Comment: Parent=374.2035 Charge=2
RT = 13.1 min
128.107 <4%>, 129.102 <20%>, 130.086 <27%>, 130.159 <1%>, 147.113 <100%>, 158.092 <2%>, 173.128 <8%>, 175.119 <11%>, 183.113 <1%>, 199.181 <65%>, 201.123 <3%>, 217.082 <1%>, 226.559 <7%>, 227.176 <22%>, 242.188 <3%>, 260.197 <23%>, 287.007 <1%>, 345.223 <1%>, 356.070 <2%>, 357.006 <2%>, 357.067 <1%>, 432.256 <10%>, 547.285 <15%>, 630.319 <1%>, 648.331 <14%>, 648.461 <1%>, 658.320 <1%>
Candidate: VTDSAVR
Match confidence: almost certain
Molecular formula: C30H54N10O12 | Calculated mass: 746.3923 Da | Intensity explained: 19% | Species: Fervidobacterium pennivorans | Precursor neutral mass: 746.392 Da
Labelled peaks: {"158.092": "y_1-NH3", "173.128": "a_2", "175.119": "y_1", "183.113": "b_2-H2O", "201.123": "b_2", "345.223": "y_3", "432.256": "y_4", "547.285": "y_5", "630.319": "y_6-H2O", "648.331": "y_6"}

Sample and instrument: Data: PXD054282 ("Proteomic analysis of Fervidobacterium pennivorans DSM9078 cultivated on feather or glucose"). Source organism: Fervidobacterium pennivorans DSM 9078. Recorded for this sample: strain: DSM 9078; genome: CP003260. Proteins were proteolysed with trypsin. Acquisition was done on Orbitrap Exploris 480.